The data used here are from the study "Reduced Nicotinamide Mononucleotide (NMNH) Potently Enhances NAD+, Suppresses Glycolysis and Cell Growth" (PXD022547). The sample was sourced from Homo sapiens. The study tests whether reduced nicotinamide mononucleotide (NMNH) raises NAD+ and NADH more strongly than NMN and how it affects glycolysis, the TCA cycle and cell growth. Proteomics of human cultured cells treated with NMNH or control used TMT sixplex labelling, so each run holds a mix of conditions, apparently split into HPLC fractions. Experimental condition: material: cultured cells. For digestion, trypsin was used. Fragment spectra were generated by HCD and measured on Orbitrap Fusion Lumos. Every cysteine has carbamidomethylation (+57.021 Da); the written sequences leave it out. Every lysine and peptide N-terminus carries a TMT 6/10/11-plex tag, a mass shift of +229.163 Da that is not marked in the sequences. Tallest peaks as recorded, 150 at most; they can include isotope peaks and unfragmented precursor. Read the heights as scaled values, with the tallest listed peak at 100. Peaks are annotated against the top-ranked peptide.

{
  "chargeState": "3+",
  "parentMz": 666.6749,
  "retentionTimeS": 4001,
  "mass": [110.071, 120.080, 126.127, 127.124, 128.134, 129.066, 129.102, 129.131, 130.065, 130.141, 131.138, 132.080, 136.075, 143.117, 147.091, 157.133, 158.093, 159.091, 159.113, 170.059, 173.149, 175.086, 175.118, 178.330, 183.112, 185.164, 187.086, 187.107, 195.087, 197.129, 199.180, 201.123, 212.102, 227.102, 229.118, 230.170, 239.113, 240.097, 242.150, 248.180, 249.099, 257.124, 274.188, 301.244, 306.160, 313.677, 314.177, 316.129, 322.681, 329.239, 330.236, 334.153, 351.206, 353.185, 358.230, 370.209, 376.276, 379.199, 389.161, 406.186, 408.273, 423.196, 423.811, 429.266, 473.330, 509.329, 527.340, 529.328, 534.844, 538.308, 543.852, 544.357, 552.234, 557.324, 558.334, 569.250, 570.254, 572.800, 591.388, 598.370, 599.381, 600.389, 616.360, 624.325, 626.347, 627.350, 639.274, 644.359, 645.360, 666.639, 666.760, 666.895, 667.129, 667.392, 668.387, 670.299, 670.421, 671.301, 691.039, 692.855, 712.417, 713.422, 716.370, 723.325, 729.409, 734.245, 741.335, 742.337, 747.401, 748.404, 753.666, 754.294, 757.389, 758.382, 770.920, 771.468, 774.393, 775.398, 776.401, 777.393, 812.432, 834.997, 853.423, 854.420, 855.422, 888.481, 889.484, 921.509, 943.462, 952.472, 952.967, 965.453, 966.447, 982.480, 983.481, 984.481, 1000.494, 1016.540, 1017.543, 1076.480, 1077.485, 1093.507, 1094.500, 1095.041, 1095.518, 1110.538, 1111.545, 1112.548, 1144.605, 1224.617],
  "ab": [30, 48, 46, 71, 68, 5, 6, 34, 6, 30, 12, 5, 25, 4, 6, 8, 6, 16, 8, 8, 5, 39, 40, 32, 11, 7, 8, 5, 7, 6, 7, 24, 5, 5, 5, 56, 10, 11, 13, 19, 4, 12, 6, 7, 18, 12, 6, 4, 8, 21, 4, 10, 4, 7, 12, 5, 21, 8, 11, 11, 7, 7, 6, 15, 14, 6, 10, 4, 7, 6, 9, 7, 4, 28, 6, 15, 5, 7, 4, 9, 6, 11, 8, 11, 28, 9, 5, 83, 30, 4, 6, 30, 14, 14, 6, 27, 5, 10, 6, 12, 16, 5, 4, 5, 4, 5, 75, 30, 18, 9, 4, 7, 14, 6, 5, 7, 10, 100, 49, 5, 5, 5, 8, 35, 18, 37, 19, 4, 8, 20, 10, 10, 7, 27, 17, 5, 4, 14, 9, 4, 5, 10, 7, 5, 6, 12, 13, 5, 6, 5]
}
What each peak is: reporter (126.127), reporter (127.124), reporter (128.134), reporter (129.131), reporter (130.141), reporter (131.138), imm. Y (136.075), y1-NH3 (158.093), y1 (175.118), intact tag (230.170), int(IQ) (242.150), int(QQ) (257.124), a1 (330.236), b1 (358.230), int(IQQ) (370.209), y3-NH3 (389.161), y3 (406.186), b2 (429.266), a3 (529.328), b3 (557.324), y4 (569.250), y4+i (570.254), a4 (616.360), b4-H2O (626.347), b4-H2O+i (627.350), b4 (644.359), b4+i (645.360), y5 (670.299), y5+i (671.301), y6-H2O (723.325), y6 (741.335), y6+i (742.337), a5 (747.401), a5+i (748.404), b5-H2O (757.389), b5 (775.398), b5+i (776.401), y7 (854.420), y7+i (855.422), b6 (888.481), b6+i (889.484), y8-NH3 (965.453), y8 (982.480), y8+i (983.481), y8+2i (984.481), b7 (1016.540), b7+i (1017.543), y9-NH3 (1093.507), y9 (1110.538), y9+i (1111.545), y9+2i (1112.548), b8 (1144.605)
Possible sequences:
* QAQSMIQQLATYCAR (prob. 99%)
Modifications: only the fixed ones; Calculated monoisotopic mass: 1997.0026 Da; Matched intensity: 58%; Backbone bonds with an ion: 13 of 14; Source protein: Probable ATP-dependent RNA helicase DDX56 (DDX56, Q9NY93); Position in protein: 97-111